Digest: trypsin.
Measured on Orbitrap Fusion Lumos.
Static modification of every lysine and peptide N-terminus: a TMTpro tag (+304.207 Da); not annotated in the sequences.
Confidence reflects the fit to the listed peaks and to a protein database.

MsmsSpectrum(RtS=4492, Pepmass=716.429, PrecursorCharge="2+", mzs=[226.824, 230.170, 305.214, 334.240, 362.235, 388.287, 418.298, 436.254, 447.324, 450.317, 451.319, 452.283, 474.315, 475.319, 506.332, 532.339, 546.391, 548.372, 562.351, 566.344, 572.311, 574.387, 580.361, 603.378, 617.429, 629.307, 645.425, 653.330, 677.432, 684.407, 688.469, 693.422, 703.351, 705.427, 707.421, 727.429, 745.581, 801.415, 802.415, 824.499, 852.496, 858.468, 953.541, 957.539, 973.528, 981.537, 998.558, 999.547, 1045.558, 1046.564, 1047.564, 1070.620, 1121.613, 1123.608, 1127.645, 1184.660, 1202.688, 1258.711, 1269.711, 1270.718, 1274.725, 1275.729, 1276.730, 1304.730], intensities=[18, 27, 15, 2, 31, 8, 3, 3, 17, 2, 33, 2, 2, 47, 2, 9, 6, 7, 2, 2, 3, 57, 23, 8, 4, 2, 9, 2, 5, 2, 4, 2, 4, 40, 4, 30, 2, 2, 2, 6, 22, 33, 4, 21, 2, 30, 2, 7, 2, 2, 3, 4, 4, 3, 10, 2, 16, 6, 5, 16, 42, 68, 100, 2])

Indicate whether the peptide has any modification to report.
No reportable modification.

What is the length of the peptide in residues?
Number of residues: 7.

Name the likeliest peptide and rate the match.
GIVMFEK, probability 0.99

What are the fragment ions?
305.214: intact tag
334.240: a1
362.235: b1
447.324: a2
451.319: y1
475.319: b2
546.391: a3
562.351: y2-18
574.387: b3
580.361: y2
677.432: a4
705.427: b4
707.421: precursor-18^2
727.429: y3
824.499: a5
852.496: b5
858.468: y4
953.541: a6
957.539: y5
981.537: b6
1070.620: y6

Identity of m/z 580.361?
m/z: 580.361 | Ion: y2 | Description: the last 2 residues (EK), charge 1+

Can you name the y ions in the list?
y1, y2, y3, y4, y5 and y6.